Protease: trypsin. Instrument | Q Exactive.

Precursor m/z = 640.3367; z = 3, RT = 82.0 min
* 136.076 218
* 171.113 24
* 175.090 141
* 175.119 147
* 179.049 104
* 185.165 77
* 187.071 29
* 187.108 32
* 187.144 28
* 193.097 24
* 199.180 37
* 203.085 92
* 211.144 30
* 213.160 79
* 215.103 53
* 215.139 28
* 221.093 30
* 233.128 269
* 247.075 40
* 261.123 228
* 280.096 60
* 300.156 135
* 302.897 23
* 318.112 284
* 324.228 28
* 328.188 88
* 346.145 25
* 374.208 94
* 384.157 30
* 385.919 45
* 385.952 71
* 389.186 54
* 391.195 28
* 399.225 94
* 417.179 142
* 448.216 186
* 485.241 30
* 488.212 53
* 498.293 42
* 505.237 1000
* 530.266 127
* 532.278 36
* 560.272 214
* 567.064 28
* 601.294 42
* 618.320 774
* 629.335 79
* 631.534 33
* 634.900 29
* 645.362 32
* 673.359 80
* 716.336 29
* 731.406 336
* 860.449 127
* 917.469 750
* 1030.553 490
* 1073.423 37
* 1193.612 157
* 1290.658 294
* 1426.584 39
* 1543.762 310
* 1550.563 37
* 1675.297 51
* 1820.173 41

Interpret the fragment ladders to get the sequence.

With m/z 640.3367 and charge 3+, the precursor has a neutral mass of 1917.988 Da.

Stepping through the y ions from the C-terminus, beginning from water plus a proton (19.018):
y1 175.119: +156.101 = R
y3 391.195: +216.076 = tentatively D + T, or E + S, order unknown
y4 448.216: +57.021 = G
y5 505.237: +57.021 = G
y6 618.320: +113.083 = L/I
y7 731.406: +113.086 = L/I
y8 860.449: +129.043 = E
y9 917.469: +57.020 = G
y10 1030.553: +113.084 = L/I
y11 1193.612: +163.059 = Y
y12 1290.658: +97.046 = P
Delta mass, final y ion to intact peptide (MH+): 628.34 = a stretch that the mass alone does not identify

b series, read from the N-terminus, beginning at a proton (1.007):
b2 203.085: +202.078 = tentatively A + M, or D + S, or T + T, order unknown
b3 318.112: +115.027 = D
b4 417.179: +99.067 = V
b5 530.266: +113.087 = L/I
b6 629.335: +99.069 = V

Combined: (202.078 Da)DVLVPYLGELLGG(216.076 Da)R. These steps give only the mass of each gap. Any L could be I.

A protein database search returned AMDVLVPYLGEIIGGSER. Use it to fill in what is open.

AM accounts for the 202.078 gap (calc. 202.078).
SE accounts for the 216.076 gap (calc. 216.075).
Its calculated mass is 1917.987 Da, and the precursor gives 1917.988.

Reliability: 99%
Explained peaks: [(136.08, "immonium Y"), (171.11, "internal-LG"), (175.09, "a2"), (175.12, "y1"), (185.17, "internal-VL-28"), (187.07, "internal-GE"), (187.11, "internal-DV-28"), (203.09, "b2"), (213.16, "internal-VL"), (215.10, "internal-DV"), (233.13, "internal-PY-28"), (247.08, "internal-MD"), (261.12, "internal-PY"), (300.16, "internal-LGE"), (318.11, "b3"), (328.19, "internal-DVL"), (346.15, "internal-MDV"), (374.21, "internal-PYL"), (389.19, "a4"), (391.20, "y3"), (417.18, "b4"), (448.22, "y4"), (488.21, "y5-17"), (505.24, "y5"), (530.27, "b5"), (560.27, "internal-PYLGE"), (601.29, "y6-17"), (618.32, "y6"), (629.34, "b6"), (673.36, "internal-PYLGEI"), (731.41, "y7"), (860.45, "y8"), (917.47, "y9"), (1030.55, "y10"), (1193.61, "y11"), (1290.66, "y12")]